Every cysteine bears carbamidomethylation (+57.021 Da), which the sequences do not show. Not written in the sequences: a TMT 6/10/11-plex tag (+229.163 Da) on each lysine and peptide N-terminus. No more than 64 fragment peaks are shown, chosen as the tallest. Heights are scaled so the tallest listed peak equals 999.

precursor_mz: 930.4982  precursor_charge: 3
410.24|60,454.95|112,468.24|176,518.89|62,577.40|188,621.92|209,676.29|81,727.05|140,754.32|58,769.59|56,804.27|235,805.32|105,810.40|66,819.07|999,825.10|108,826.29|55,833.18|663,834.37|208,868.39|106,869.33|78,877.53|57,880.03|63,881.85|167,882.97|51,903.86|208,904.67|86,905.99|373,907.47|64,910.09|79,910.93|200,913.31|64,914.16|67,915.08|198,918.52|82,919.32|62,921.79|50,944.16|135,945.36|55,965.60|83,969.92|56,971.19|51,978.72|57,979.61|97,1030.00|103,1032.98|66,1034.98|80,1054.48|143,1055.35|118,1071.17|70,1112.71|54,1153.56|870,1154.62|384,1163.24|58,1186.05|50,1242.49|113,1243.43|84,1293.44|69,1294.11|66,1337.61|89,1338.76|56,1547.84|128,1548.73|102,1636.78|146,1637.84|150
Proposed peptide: PQALDATQVPSPLPLAQPST(+79.97)PPVR
Estimated confidence: 0.70
Runners-up: PQALDATQVPSPLPLAQPS(+79.97)TPPVR - 0.15
These differ only in where the modification sits.
Protein match: Mediator of RNA polymerase II transcription subunit 26 (MED26, O95402); Protein positions: 304-327; Organism: Homo sapiens
Labelled peaks for the leading candidate: y4 at 468.24, y7 at 833.18, y11 at 1242.49, y11 2+ at 621.92, y13 2+ at 727.05, y15 at 1636.78, y15 2+ at 819.07, y16 2+ at 868.39, b5 at 754.32, b8 at 1054.48, b9 at 1153.56, b9 2+ at 577.40, b11 at 1337.61, b13 at 1547.84, b16 2+ at 915.08, b19 2+ at 1071.17, b16-H2O 2+ at 905.99, b20-H3PO4 2+ at 1112.71, y7 13C at 834.37, b8 13C at 1055.35, b9 13C at 1154.62, y11 13C at 1243.43, b11 13C at 1338.76, b13 13C at 1548.73

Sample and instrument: The sample material stems from Homo sapiens. Conditions of this sample: strain: HEK293T; material: cells; extract: phosphopeptide enrichment (Fe-NTA); fraction: 1. Digestion was done with trypsin. Instrument: Orbitrap Fusion Lumos (fragmentation by CID). Fragment m/z values are accurate only to about 0.5.